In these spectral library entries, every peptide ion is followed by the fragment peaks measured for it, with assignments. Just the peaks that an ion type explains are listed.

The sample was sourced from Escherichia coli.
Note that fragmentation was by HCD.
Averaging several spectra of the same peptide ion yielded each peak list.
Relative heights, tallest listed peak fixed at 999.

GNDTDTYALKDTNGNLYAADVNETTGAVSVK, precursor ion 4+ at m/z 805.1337
102.055	180	Imm-E
115.087	58	int. AA-28
129.102	594	y1-18
130.086	194	y1-17
136.076	999	Imm-Y
143.081	87	int. AA
147.113	349	y1
155.045	83	b2-17
171.113	49	int. AV
172.072	314	b2
207.113	90	int. YA-28
214.118	96	int. VN
216.098	61	int. TN
226.082	127	int. NE-18
235.107	182	int. YA
244.092	177	int. NE
246.180	50	y2
258.108	213	int. AAD
270.073	59	b3-17
287.098	104	b3
333.213	410	y3
388.145	94	b4
421.172	184	int. YAAD
432.282	107	y4
503.319	98	y5
560.341	497	y6
661.387	650	y7
762.436	716	y8
782.333	163	b15-17^2+
838.376	56	b16-18^2+
838.877	147	b16-17^2+
847.382	220	b16^2+
891.483	292	y9
987.512	52	y10-18
988.492	169	y10-17
1005.519	501	y10
1181.598	57	y23-18^2+
P(correct): 99%

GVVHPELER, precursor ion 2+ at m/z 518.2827
129.103	350	a2
157.098	102	b2
158.092	61	y1-17
175.119	400	y1
322.174	47	y5^2+
365.231	117	a4
381.702	55	y6-18^2+
390.704	180	y6^2+
393.226	94	b4
417.247	103	y3
490.279	54	b5
546.294	63	y4
626.317	39	y5-17
643.343	999	y5
780.403	178	y6
879.464	62	y7
P(correct): 99%

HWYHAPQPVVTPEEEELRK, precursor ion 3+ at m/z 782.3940
169.133	281	int. PV-28
197.128	215	int. PV
199.108	55	int. TP
201.123	41	int. VT
227.102	50	int. PE
296.151	103	a2
296.197	108	int. PVV
301.129	34	int. YH
303.212	49	y2
312.637	50	b4^2+
324.145	195	b2
348.155	96	b5^2+
396.682	71	b6^2+
416.298	74	y3
422.239	35	int. PQPV
460.711	656	b7^2+
487.208	88	b3
509.238	188	b8^2+
515.264	211	y8^2+
545.340	44	y4
558.246	44	int. WYHA
558.772	264	b9^2+
565.787	88	y9^2+
608.306	79	b10^2+
624.267	101	b4
649.825	40	b11-18^2+
667.309	94	a5
674.383	57	y5
695.304	435	b5
713.382	76	y12^2+
803.424	134	y6
920.415	461	b7
932.467	91	y7
1011.510	37	y17^2+
1012.499	32	y8-17
1029.520	999	y8
1116.539	59	b9
1130.568	490	y9
1215.606	49	b10
1229.636	487	y10
1298.649	51	b11-18
1328.704	54	y11
1425.756	337	y12
1650.867	48	y14
P(correct): 99%

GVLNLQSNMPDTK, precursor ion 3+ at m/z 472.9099
101.071	128	Imm-Q
104.053	236	Imm-M
129.102	999	a2
130.087	91	y1-17
147.113	185	y1
157.097	179	b2
230.150	79	y2-18
248.160	455	y2
270.181	56	b3
314.134	74	int. PDT
341.218	87	int. LNL
363.187	68	y3
384.224	52	b4
442.229	64	y4-18
460.240	539	y4
591.279	91	y5
792.354	135	y7
903.386	50	y8-17
P(correct): 99%